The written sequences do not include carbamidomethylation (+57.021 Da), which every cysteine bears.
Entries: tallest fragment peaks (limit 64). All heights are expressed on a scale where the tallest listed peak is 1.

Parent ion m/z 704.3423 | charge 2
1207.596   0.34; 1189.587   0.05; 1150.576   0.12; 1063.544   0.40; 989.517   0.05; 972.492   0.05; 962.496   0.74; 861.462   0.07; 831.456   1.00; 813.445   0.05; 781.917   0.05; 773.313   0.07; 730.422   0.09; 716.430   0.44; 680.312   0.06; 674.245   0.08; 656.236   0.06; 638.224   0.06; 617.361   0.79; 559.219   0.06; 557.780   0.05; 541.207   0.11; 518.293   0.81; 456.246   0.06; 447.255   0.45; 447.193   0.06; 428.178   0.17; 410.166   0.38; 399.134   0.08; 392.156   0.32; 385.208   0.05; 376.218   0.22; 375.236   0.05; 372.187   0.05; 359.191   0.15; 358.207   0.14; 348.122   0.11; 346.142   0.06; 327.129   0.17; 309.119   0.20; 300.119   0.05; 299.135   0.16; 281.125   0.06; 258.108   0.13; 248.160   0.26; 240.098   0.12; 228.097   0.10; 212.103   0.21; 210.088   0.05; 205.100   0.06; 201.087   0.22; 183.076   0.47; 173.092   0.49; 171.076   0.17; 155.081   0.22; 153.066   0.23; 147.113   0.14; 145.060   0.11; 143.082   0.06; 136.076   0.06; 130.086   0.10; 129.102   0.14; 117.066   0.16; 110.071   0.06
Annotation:
| m/z | ion |
|---|---|
| 147.113 | y(1) +K |
| 248.160 | y(2) +T |
| 376.218 | y(3) +Q |
| 447.255 | y(4) +A |
| 518.293 | y(5) +A |
| 617.361 | y(6) +V |
| 716.430 | y(7) +V |
| 831.456 | y(8) +D |
| 962.496 | y(9) +M |
| 1063.544 | y(10) +T |
| 1150.576 | y(11) +S |
| 1207.596 | y(12) +G |
| 201.087 | b(2) +EA |
| 258.108 | b(3) +G |
| 129.102 | y(1)-H2O |
| 130.086 | y(1)-NH3 |
| 358.207 | y(3)-H2O |
| 359.191 | y(3)-NH3 |
| 813.445 | y(8)-H2O |
| 1189.587 | y(12)-H2O |
| 183.076 | b(2)-H2O |
| 240.098 | b(3)-H2O |
| 327.129 | b(4)-H2O |
| 428.178 | b(5)-H2O |
| 559.219 | b(6)-H2O |
| 674.245 | b(7)-H2O |
| 773.313 | b(8)-H2O |
| 173.092 | a(2) |
| 117.066 | GS-CO internal |
| 143.082 | AA internal |
| 145.060 | GS internal |
| 346.142 | MDV internal |
| 348.122 | TMD internal |
| 372.187 | AAQT internal |
| 385.208 | DVVA internal |
| 447.193 | TMDV internal |
ID: EAGSTMDVVAAQTK, probability 99%
Chemical formula: C57H98N16O23S; Precursor mass error: -0.8 ppm; Cleavages seen: 12 of 13; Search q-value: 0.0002; Measured neutral mass: 1406.670 Da; Stretches of unproven order: E1-A2

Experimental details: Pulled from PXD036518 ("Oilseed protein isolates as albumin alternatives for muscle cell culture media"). Sample conditions: organism: Brassica napus; material: rapeseed protein isolate; extract: alkaline extraction, acid precipitation, soluble at pH 7.2, ultrafiltration 3 kDa. Protein cleavage by trypsin. Spectra were acquired by HCD fragmentation; the instrument was Orbitrap Exploris 480.